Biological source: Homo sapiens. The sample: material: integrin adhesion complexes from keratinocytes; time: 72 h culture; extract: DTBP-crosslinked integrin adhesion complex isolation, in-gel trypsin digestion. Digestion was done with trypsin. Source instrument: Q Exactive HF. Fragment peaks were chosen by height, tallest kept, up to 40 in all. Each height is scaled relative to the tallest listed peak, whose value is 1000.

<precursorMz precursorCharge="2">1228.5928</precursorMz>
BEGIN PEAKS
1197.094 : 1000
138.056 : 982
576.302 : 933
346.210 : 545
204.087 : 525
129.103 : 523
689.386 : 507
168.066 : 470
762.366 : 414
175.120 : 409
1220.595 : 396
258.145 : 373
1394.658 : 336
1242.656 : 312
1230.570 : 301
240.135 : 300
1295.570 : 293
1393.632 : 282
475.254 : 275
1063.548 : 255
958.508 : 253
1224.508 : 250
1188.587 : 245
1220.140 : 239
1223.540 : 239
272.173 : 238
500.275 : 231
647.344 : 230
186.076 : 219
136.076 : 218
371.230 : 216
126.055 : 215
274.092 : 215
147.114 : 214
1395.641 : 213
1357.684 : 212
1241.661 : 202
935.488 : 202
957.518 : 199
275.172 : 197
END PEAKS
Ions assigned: y5 576.302, y3 346.210, y1-H2O 129.103, y6 689.386, b6 762.366, b2 258.145, b2-H2O 240.135, b12 1393.632, y4 475.254, y9 1063.548, b10 1223.540, b4 500.275, b5 647.344, b3 371.230, y1 147.114, y8 935.488, y2 275.172
Potential peptides:
1. KELEFDTNMDAVQM[+15.9949]VITEAQK (99%)
Formula: C104H170N26O38S2
Calculated monoisotopic mass: 2455.1611 Da
Precursor error: +4.1 ppm
Intensity explained: 43%
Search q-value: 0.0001
Taxon: Homo sapiens
Measured neutral mass: 2455.171 Da